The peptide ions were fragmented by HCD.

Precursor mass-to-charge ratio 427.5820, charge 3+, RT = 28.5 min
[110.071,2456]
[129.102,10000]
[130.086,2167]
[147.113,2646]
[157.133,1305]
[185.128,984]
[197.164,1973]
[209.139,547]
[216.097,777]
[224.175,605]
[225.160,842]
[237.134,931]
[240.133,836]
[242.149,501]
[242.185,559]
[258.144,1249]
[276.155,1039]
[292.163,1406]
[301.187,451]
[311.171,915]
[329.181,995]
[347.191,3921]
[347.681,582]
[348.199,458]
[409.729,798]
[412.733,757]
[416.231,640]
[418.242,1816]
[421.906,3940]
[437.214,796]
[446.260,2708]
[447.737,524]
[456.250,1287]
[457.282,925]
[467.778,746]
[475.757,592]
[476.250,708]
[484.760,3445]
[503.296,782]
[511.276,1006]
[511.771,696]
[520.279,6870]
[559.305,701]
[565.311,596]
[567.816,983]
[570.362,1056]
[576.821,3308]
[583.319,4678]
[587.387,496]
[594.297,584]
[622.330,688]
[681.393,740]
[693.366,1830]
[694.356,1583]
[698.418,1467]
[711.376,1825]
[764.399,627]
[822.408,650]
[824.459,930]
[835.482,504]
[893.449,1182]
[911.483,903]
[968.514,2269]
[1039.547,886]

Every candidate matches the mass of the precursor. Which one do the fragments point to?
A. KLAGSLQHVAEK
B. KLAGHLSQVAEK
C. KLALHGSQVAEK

A.

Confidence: near certain, 99%
Labelled peaks: y(1) 147.11, y(2) 276.16, y(3) 347.19, y(4) 446.26, y(5) 583.32, y(5)++ 292.16, y(6) 711.38, y(7) 824.46, y(7)++ 412.73, y(8)++ 456.25, y(9) 968.51, y(9)++ 484.76, y(10) 1039.55, y(10)++ 520.28, y(11)++ 576.82, b(2) 242.19, b(6) 570.36, b(7) 698.42, b(8) 835.48, b(8)++ 418.24, b(9)++ 467.78, b(10)++ 503.30, b(11)++ 567.82, y(1)-H2O 129.10, y(1)-NH3 130.09, y(2)-H2O 258.14, y(3)-H2O 329.18, y(5)-H2O 565.31, y(6)-H2O 693.37, y(6)-NH3 694.36, y(6)-NH3++ 347.68, y(8)-NH3++ 447.74, y(9)-H2O++ 475.76, y(9)-NH3++ 476.25, y(10)-H2O++ 511.28, y(10)-NH3++ 511.77, b(2)-H2O 224.18, b(2)-NH3 225.16, b(7)-NH3 681.39, b(8)-NH3++ 409.73, b(11)-NH3++ 559.31, precursor-NH3+++ 421.91, int. LA-CO 157.13, int. LA 185.13, int. HV-CO 209.14, int. AGS 216.10, int. HV 237.13, int. LQ 242.15, int. HVAE 437.21, Imm-H 110.07